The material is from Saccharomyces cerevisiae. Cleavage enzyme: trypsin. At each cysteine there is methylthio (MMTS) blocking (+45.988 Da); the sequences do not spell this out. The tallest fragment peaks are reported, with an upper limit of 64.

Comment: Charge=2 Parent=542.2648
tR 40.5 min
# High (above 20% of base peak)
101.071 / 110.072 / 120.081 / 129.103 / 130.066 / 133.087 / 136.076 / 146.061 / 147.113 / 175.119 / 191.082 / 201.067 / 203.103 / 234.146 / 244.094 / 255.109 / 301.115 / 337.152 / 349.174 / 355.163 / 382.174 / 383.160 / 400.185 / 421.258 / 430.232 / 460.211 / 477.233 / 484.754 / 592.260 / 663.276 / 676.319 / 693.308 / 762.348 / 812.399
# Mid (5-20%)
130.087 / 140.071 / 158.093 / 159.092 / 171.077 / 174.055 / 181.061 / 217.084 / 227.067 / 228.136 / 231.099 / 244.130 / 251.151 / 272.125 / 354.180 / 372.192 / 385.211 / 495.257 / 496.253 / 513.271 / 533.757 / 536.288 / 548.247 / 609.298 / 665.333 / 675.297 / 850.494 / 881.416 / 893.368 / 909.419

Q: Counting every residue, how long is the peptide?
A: Length: 8 residues.

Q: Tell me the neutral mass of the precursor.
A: Mass (neutral) 1082.515 Da, computed as (m/z − 1.00728) × 2.

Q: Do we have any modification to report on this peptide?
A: No.

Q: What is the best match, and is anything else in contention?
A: DRFEDVFR
Probability: 0.99
Runners-up: none in contention

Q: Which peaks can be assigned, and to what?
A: 175.119 = y1, 421.258 = y3, 536.288 = y4, 665.333 = y5, 812.399 = y6, 484.754 = y7++, 548.247 = b4, 663.276 = b5, 762.348 = b6, 909.419 = b7, 158.093 = y1-NH3, 255.109 = b2-NH3, 881.416 = a7, 533.757 = parent-NH3++, 120.081 = immonium F

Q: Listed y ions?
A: y1, y3, y4, y5, y6 and y7.

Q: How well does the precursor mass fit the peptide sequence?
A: Error +0.5 ppm vs. calculated m/z 542.2645.

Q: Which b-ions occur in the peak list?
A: b4, b5, b6 and b7.

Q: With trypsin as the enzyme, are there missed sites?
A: 1 found, after R2.